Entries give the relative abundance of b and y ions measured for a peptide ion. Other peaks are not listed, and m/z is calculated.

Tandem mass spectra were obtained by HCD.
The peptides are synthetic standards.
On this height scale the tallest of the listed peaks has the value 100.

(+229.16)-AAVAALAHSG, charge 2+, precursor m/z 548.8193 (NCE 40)
163.071	2	y2
300.130	21	y3
301.207	9	b1
371.167	3	y4
372.244	19	b2
467.787	2	b8++
471.313	28	b3
511.303	1	b9++
542.350	51	b4
613.387	100	b5
726.471	49	b6
797.508	29	b7

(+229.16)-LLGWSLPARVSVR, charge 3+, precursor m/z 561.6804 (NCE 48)
175.119	100	y1
274.187	8	y2
308.698	3	y5++
343.254	84	b1
361.219	14	y3
392.743	12	y7++
449.285	3	y8++
456.338	41	b2
460.288	18	y4
492.801	3	y9++
513.360	83	b3
585.841	3	y10++
612.377	5	b9++
614.352	8	y11++
670.893	12	y12++
699.439	33	b4
754.961	3	b12++
784.479	8	y7
786.471	26	b5
899.555	4	b6
984.595	3	y9

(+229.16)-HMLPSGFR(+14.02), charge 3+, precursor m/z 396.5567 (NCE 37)
184.118	5	b1++
189.135	15	y1
249.638	1	b2++
289.158	5	y5++
336.203	2	y2
367.229	100	b1
393.224	8	y3
480.257	29	y4
498.270	37	b2
577.309	31	y5
611.354	4	b3

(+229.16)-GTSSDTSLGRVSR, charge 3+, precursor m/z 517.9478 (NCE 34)
175.119	7	y1
438.257	100	y8++
677.330	40	b5
689.362	7	b12++

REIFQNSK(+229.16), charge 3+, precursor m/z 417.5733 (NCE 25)
232.158	5	y2++
273.655	3	b4++
286.151	8	b2
337.685	3	b5++
376.276	61	y1
394.706	2	b6++
399.235	100	b3
438.222	3	b7++
463.308	51	y2
546.303	76	b4
577.351	53	y3
674.362	34	b5
788.405	8	b6

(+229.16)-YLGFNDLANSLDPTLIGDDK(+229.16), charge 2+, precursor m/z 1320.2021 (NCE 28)
376.276	32	y1
393.234	8	b1
491.303	26	y2
506.318	12	b2
563.339	4	b3
606.330	3	y3
663.351	30	y4
710.407	6	b4
776.435	12	y5
824.450	5	b5
889.519	7	y6
939.477	31	b6
1052.561	11	b7
1087.620	100	y8
1123.599	11	b8
1124.089	2	y19++
1202.647	16	y9
1237.641	9	b9
1315.731	5	y10
1324.673	6	b10
1402.763	8	y11
1437.758	8	b11
1516.806	7	y12
1552.785	56	b12
1587.843	5	y13
1700.927	8	y14
1977.053	3	b16

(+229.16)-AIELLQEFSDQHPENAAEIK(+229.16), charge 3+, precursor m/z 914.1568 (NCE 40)
301.207	46	b1
376.276	78	y1
414.291	37	b2
489.360	44	y2
543.334	94	b3
618.402	26	y3
656.418	100	b4
689.440	31	y4
760.477	16	y5
769.502	76	b5
874.520	25	y6
897.561	38	b6
1003.562	11	y7
1026.603	40	b7
1100.615	66	y8
1173.672	9	b8
1260.704	5	b9
1375.731	20	b10
1503.789	6	b11

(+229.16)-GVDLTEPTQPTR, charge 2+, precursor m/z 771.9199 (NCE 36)
175.119	23	y1
287.192	20	b1
373.219	18	y3
386.260	17	b2
501.287	100	b3
602.326	2	y5
614.371	20	b4
699.378	79	y6
715.419	25	b5
828.421	10	y7
844.461	76	b6
929.469	18	y8
941.514	2	b7
1042.562	71	b8
1157.580	20	y10
1170.620	15	b9
1256.648	6	y11
1368.721	9	b11

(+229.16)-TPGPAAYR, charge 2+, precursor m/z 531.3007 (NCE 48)
175.119	100	y1
331.218	71	b1
338.182	14	y2
409.219	9	y3
480.257	6	y4
485.292	82	b3
577.309	13	y5
634.331	23	y6
653.382	28	b5
724.419	14	b6
731.383	71	y7